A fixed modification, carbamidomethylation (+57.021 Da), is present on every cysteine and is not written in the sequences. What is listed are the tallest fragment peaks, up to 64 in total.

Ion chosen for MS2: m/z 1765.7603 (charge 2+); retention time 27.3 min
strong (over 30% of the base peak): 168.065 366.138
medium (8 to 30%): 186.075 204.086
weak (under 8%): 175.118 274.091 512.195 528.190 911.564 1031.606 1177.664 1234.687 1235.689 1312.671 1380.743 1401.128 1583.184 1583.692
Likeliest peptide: no confident match
Neutral mass: 3529.506 Da

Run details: Enzyme: trypsin. Fragmentation: HCD.